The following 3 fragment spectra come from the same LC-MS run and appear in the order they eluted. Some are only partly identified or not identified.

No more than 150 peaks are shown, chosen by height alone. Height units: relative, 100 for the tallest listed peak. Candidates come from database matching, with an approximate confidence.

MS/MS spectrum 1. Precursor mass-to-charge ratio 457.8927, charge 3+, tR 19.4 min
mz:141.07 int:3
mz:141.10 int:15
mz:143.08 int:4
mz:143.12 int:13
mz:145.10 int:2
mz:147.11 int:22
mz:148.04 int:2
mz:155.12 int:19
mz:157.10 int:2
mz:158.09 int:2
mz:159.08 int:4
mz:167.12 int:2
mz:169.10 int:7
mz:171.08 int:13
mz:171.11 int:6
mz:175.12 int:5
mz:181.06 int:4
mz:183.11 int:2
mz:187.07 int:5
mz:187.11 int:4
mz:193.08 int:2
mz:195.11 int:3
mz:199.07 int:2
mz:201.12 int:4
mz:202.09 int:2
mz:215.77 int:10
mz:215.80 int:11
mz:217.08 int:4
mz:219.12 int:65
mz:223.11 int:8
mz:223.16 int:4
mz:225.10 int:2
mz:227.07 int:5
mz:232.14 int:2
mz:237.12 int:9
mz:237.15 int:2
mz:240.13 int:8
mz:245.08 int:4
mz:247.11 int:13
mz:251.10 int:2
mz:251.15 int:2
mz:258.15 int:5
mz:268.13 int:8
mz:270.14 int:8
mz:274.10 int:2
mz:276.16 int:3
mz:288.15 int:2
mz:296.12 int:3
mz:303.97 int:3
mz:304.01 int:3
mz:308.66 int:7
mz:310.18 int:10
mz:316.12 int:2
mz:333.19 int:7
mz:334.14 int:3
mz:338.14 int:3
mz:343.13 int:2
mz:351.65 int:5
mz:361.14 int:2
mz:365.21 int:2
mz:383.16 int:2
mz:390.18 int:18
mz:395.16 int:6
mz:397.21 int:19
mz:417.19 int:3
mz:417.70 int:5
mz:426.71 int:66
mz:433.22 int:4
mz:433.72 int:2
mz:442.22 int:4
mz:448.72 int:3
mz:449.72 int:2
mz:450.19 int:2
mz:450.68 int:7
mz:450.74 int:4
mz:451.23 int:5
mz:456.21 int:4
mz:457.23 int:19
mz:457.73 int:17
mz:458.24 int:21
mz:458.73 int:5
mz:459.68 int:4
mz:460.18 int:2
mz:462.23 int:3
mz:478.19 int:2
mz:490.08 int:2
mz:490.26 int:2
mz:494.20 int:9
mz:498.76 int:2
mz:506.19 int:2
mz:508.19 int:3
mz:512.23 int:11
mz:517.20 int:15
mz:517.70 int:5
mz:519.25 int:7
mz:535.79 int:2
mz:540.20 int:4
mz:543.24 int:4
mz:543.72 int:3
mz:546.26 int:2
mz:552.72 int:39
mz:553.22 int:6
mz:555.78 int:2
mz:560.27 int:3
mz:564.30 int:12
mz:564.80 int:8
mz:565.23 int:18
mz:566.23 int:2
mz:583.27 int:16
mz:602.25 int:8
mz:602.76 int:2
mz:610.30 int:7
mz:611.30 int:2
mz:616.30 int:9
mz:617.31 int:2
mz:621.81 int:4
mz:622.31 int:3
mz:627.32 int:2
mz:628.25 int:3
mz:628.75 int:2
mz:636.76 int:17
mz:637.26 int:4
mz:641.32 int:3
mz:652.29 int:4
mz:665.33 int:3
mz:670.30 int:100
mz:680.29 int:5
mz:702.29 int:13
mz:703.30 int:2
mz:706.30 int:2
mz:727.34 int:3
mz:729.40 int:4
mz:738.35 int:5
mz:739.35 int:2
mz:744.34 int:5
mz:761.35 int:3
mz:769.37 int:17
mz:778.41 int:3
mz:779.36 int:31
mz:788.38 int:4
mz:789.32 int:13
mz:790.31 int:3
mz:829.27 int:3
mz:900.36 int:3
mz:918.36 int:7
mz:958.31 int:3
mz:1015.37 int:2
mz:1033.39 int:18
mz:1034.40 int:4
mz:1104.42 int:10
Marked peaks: nothing assigned
Peptide matches: no reliable match
Precursor neutral mass: 1370.656 Da

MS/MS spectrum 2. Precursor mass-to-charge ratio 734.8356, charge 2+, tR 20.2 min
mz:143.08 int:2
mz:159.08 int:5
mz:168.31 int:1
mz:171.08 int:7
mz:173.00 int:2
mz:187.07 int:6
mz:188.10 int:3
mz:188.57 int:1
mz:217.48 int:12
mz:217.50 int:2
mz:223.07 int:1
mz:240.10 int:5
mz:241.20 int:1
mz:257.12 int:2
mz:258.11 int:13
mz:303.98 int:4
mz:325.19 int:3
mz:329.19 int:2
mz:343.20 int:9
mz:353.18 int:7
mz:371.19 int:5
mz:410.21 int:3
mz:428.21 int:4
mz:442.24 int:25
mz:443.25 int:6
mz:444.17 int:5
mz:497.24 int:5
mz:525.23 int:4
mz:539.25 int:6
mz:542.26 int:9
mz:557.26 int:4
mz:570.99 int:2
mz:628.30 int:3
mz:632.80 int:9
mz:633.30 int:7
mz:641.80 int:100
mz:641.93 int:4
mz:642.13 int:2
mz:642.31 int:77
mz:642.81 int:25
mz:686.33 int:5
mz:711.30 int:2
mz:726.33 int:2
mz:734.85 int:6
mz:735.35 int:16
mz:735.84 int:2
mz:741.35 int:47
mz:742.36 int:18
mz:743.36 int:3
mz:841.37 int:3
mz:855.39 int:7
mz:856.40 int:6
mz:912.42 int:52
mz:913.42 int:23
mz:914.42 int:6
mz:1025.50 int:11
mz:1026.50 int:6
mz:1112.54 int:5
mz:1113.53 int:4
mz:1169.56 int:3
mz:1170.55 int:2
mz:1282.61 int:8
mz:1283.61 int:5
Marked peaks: y3 329.19, y4 442.24, y6 628.30, y7 741.35, y8 855.39, y9 912.42, y10 1025.50, y11 1112.54, y12 1169.56, y13 1282.61, y13++ 641.80, b2 187.07, b5 444.17, b6 557.26, b9 841.37, y13-H2O++ 632.80, b6-H2O 539.25, b8-NH3 711.30, a2 159.08, p-NH3++ 726.33, internal-P(ox)G-CO 143.08, internal-P(ox)G 171.08, internal-P(ox)GS-H2O 240.10, internal-P(ox)GS 258.11, internal-P(ox)GSI 371.19, internal-P(ox)GSIG 428.21, internal-P(ox)GSIGN 542.26, y4 isotope 443.25, y13-H2O++ isotope 633.30, y13++ isotope 642.31, y13++ 2nd isotope 642.81, y7 isotope 742.36, y7 2nd isotope 743.36, y8 isotope 856.40, y9 isotope 913.42, y9 2nd isotope 914.42, y10 isotope 1026.50, y12 isotope 1170.55, y13 isotope 1283.61
Peptide matches:
#1 GEP(ox)GSIGNP(ox)GEP(ox)GPR (moderate, 75%)
Precursor neutral mass: 1467.657 Da

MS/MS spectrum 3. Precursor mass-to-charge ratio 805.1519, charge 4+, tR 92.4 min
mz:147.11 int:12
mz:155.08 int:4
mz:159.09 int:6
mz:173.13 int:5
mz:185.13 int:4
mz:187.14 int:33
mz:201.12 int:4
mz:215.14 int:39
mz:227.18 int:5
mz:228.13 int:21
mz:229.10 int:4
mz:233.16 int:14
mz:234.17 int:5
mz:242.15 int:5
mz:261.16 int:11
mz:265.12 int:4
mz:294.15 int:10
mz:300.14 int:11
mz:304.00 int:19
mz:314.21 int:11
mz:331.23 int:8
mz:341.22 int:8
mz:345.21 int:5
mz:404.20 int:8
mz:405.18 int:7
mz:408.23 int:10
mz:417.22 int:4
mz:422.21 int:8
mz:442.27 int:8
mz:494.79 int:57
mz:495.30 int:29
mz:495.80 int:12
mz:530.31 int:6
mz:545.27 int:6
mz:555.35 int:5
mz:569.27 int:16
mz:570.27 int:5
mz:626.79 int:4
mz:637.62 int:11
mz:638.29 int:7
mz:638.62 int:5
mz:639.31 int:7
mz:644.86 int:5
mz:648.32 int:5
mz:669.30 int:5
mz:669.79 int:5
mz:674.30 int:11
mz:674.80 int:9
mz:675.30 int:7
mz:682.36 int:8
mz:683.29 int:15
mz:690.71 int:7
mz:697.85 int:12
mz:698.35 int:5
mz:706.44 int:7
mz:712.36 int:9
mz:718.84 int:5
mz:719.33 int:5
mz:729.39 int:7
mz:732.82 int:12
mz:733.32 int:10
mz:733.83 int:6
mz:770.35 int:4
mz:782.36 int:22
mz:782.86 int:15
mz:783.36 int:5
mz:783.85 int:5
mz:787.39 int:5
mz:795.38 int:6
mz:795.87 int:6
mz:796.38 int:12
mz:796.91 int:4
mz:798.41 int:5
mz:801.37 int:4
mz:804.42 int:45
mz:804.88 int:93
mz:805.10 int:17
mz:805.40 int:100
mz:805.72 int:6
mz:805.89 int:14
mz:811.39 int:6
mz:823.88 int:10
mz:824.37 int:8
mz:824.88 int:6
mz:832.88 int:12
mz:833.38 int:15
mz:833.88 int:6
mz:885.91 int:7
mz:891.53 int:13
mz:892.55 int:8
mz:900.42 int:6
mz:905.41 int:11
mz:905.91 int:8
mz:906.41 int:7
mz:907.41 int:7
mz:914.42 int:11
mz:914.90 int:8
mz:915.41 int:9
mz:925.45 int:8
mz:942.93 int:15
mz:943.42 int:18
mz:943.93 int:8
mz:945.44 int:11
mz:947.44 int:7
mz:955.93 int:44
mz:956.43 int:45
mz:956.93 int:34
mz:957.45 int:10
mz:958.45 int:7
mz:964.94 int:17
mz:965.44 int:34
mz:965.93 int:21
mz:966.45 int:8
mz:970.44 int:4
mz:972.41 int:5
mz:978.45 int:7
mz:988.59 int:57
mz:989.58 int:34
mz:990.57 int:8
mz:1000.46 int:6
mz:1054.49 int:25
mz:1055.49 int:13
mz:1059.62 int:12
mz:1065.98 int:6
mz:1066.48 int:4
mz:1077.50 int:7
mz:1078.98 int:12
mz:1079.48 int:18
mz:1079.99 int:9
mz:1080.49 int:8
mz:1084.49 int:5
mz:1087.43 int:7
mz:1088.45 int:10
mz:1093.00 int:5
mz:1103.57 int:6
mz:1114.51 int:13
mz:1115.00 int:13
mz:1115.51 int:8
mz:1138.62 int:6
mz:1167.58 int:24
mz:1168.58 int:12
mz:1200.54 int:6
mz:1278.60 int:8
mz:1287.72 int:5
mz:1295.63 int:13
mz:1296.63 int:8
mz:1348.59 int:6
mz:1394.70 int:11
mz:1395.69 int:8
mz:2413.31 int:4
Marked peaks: y1 147.11, y3 331.23, y8 891.53, y9 988.59, y9++ 494.79, y10 1059.62, y10++ 530.31, y12 1287.72, b2 228.13, b3 341.22, b23+++ 833.38, y3-NH3 314.21, internal-PMA 300.14, internal-PGNYL 545.27, y9++ isotope 495.30, y9++ 2nd isotope 495.80, y9 isotope 989.58
Peptide matches:
#1 VQLDCRECPEGHVVTYTPMAPGNYLIAIK (high, 90%)
Mods: none | Backbone bonds with an ion: 9 of 28 | From protein: Filamin C (FLNC, A0A3Q1M304) | Precursor neutral mass: 3216.578 Da | Order not fixed by the main ion series: V1-Q2, D4-T17, P18-M19, G22-N23, Y24-I26, A27-I28

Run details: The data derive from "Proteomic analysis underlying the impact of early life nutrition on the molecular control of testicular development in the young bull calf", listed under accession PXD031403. Source organism: Bos taurus. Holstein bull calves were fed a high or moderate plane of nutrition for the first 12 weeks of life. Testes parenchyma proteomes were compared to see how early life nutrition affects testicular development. The sample: material: testes parenchyma. Cleaved with trypsin. Spectra from Q Exactive, fragmentation method HCD.